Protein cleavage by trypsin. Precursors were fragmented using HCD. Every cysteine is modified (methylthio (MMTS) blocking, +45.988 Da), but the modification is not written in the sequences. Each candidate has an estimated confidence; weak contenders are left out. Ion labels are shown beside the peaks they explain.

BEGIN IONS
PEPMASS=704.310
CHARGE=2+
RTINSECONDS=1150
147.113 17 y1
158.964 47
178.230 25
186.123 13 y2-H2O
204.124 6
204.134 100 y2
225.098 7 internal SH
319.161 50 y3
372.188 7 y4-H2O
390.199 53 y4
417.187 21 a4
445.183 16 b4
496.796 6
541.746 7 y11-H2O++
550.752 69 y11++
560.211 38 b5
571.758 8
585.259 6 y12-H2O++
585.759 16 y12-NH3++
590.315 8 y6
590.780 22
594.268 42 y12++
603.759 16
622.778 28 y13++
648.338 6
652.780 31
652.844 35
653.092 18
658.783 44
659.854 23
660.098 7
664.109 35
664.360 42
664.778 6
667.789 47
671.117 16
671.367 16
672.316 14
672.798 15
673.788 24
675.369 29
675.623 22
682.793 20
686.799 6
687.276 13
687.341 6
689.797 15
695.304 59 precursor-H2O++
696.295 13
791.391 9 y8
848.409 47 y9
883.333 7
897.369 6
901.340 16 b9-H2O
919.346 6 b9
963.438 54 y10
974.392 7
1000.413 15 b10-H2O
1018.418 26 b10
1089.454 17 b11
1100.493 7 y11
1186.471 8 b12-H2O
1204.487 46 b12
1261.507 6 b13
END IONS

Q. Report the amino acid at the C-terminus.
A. Lysine, K.

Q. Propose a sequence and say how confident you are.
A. {"YGSHDGNSTVADGK": "99%"}